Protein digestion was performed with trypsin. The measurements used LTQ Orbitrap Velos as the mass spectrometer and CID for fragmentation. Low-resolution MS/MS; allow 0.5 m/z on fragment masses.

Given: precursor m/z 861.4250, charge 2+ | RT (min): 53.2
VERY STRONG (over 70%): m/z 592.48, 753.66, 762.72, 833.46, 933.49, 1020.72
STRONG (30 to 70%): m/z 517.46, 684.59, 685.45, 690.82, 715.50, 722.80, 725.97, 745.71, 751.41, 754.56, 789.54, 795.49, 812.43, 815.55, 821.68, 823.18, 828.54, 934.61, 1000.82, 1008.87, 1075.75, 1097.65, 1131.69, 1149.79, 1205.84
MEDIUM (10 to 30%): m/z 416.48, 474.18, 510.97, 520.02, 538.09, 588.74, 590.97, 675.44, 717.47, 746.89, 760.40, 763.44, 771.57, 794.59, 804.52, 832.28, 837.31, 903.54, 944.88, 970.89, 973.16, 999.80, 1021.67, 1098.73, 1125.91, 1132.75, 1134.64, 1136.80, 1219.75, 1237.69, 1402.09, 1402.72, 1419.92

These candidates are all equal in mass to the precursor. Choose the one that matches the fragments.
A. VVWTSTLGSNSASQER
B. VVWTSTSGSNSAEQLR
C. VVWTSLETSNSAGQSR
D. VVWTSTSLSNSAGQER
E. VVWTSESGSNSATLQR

Pick E, VVWTSESGSNSATLQR. b and y ions matched to peaks: 3 for A, 3 for B, 3 for C, 3 for D and 13 for E.

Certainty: 0.99
Labelled peaks: y3 416.48; y10(2+) 510.97; y4 517.46; y6 675.44; y14(2+) 762.72; b7-H2O or y7-H2O 771.57; y7 or b7 789.54; b8-H2O 828.54; y9 or b9 933.49; y10 1020.72; y10 iso1 1021.67; b11 1134.64; y11 1149.79; b12 1205.84; y12-NH3 1219.75; b14-NH3 1402.72; b14 1419.92